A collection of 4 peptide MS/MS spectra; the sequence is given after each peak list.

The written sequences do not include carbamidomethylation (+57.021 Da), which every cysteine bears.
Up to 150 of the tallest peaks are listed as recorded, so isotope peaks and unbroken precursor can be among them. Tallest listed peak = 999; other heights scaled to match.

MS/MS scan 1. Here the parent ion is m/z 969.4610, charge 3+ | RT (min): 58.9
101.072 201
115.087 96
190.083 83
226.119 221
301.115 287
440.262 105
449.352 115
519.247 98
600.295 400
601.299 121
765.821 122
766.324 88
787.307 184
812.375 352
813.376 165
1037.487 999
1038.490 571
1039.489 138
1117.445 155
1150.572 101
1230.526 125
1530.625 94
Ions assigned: 440.262 [y4], 600.295 [y5 +C], 812.375 [y7 +PD], 1037.487 [y9 +PQ], 519.247 [y9²⁺], 1150.572 [y10 +L], 301.115 [b3 +DGQ], 1530.625 [b13], 765.821 [b13²⁺], 226.119 [internal PQ], 787.307 [internal PRCEED], 101.072 [imm(Q)], 601.299 [y5 M+1], 766.324 [b13²⁺ M+1], 813.376 [y7 M+1], 1038.490 [y9 M+1], 1039.489 [y9 M+2]
Match: DGQIGCIPRCEEDLLLPQPDCPAPR
Confidence in the match: fairly high, 90%
Runners-up: none

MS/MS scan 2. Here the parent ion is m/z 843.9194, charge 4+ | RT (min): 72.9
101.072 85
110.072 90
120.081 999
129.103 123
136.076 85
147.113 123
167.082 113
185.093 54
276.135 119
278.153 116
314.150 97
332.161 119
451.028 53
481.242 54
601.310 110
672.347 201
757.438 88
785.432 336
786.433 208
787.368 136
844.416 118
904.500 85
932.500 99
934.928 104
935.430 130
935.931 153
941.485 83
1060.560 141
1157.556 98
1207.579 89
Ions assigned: 147.113 [y1 +K], 278.153 [y2 +M], 941.485 [y8], 1207.579 [y10 +HE], 934.928 [y17²⁺], 601.310 [b5], 672.347 [b6 +A], 785.432 [b7 +L], 932.500 [b8 +F], 1060.560 [b9 +Q], 129.103 [y1-H2O], 757.438 [a7], 904.500 [a8], 167.082 [internal PS-H2O], 185.093 [internal PS], 276.135 [internal FQ], 314.150 [internal PSF-H2O], 332.161 [internal PSF], 481.242 [internal IHET], 101.072 [imm(Q)], 110.072 [imm(H)], 120.081 [imm(F)], 786.433 [b7 M+1], 935.430 [y17²⁺ M+1], 935.931 [y17²⁺ M+2]
Match: FRAPEALFQPSFLGMESSGIHETTFNSIMK
Confidence in the match: fairly high, 90%
Runners-up: none

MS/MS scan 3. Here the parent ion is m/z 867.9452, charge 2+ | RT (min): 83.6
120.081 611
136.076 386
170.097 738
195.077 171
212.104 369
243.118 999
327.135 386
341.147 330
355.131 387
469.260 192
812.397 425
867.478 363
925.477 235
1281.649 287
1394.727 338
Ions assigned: 469.260 [y3 +FFR], 812.397 [y6 +LDD], 925.477 [y7 +L], 1281.649 [y10 +ENL], 1394.727 [y11 +L], 212.104 [b2 +NP], 341.147 [b3 +E], 195.077 [b2-NH3], 120.081 [imm(F)]
Match: NPELENLLLDDFFR
Confidence in the match: fairly high, 90%
Runners-up: none

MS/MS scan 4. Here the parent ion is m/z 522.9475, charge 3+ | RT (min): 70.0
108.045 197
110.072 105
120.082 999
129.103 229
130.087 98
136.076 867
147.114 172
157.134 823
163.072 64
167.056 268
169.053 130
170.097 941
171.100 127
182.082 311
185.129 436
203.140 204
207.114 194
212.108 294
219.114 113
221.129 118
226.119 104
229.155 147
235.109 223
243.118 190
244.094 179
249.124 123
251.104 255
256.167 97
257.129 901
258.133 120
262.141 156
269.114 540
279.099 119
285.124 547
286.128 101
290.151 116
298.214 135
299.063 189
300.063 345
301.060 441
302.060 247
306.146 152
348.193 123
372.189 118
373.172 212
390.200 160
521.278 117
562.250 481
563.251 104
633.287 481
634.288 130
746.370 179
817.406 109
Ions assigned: 147.114 [y1 +K], 262.141 [y2 +D], 390.200 [y3 +Q], 562.250 [y5 +GD], 633.287 [y6 +A], 746.370 [y7 +L], 817.406 [y8 +A], 185.129 [b2 +AL], 298.214 [b3 +L], 129.103 [y1-H2O], 130.087 [y1-NH3], 372.189 [y3-H2O], 373.172 [y3-NH3], 157.134 [a2], 207.114 [internal AY-CO], 219.114 [internal AF], 235.109 [internal AY], 244.094 [internal DQ], 256.167 [internal ALA], 290.151 [internal AFA], 306.146 [internal AYA], 348.193 [internal LAY], 120.082 [imm(F)], 136.076 [imm(Y)], 563.251 [y5 M+1], 634.288 [y6 M+1]
Match: ALLAYAFALAGDQDK
Confidence in the match: high, 99%
Runners-up: none

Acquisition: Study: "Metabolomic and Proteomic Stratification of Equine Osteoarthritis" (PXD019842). Biological source: Equus caballus. The sample was digested using trypsin. Acquired on Q Exactive.